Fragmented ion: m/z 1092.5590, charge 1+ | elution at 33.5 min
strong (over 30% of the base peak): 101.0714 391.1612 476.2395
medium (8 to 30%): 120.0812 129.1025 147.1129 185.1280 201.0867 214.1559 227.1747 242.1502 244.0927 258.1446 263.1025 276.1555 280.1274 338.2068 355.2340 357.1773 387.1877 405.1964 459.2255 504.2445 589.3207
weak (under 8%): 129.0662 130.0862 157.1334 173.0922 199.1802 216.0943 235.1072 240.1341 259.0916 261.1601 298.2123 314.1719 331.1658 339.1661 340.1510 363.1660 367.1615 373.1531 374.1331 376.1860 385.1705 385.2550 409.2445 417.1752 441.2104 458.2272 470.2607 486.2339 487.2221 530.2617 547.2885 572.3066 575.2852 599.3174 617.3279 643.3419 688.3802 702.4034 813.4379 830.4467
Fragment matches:
- 147.1129: y1+
- 276.1555: y2+
- 405.1964: y3+
- 476.2395: y4+
- 589.3207: y5+
- 702.4034: y6+
- 263.1025: b2+
- 391.1612: b3+
- 504.2445: b4+
- 617.3279: b5+
- 129.1025: y1-H2O+
- 258.1446: y2-H2O+
- 387.1877: y3-H2O+
- 458.2272: y4-H2O+
- 813.4379: y7-NH3+
- 486.2339: b4-H2O+
- 487.2221: b4-NH3+
- 599.3174: b5-H2O+
- 235.1072: a2+
- 363.1660: a3+
- 157.1334: int(LA-CO)
- 173.0922: int(AE-CO)
- 185.1280: int(LA)
- 199.1802: int(LL-CO)
- 201.0867: int(AE)
- 214.1559: int(QL-CO)
- 227.1747: int(LL)
- 242.1502: int(QL)
- 244.0927: int(DQ)
- 259.0916: int(EE)
- 298.2123: int(LLA)
- 314.1719: int(LAE)
- 355.2340: int(QLL)
- 357.1773: int(DQL)
- 470.2607: int(DQLL)
- 101.0714: Q immonium
- 120.0812: F immonium
Best hit: FDQLLAEEK (confident)
Modified residues: none
Formula: C49H77N11O17
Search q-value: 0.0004
Order taken from the database: F1-D2

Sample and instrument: Derived from Mus musculus. Enzymatic digestion was performed using trypsin. Instrument used: Q Exactive HF.